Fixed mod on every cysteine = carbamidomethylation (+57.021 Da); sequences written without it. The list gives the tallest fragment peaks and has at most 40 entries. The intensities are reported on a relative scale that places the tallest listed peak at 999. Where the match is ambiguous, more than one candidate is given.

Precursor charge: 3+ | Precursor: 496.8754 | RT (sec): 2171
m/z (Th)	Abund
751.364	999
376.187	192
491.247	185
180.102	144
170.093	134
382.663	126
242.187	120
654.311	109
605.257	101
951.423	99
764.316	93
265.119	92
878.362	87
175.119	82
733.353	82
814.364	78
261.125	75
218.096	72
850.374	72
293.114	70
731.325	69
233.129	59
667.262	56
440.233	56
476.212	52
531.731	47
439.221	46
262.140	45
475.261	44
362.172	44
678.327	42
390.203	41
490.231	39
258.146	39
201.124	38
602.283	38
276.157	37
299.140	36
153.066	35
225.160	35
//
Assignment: NMYETGDDEMKR, 90%
Molecular formula: C59H93N17O24S2
Calculated mass: 1487.6021 Da
Precursor error: +1.5 ppm
Intensity explained: 12%
Backbone bonds with an ion: 4 of 11
Source protein: Calcyclin-binding protein (101741265, A0A8R1WKK1)
Protein positions: 203-214
Taxon: Bombyx mori
Precursor neutral mass: 1487.604 Da
Residues the ladder does not order: N1-E4, G6-D7, D8-K11
Peaks accounted for:
| m/z | ion |
|---|---|
| 175.119 | y1 |
| 218.096 | a2 |
| 476.212 | y8 2+ |
| 531.731 | y9-H2O 2+ |
| 678.327 | y5 |
| 850.374 | y7 |
| 951.423 | y8 |

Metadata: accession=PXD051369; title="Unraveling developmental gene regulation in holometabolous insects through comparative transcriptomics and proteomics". This one is from Bombyx mori. Experimental condition: material: whole animal; time: pupa, day 3 post-pupation; stage: pupa. The peptides come from proteins digested with trypsin. Instrument used: Orbitrap Exploris 480. Fragmentation used: HCD.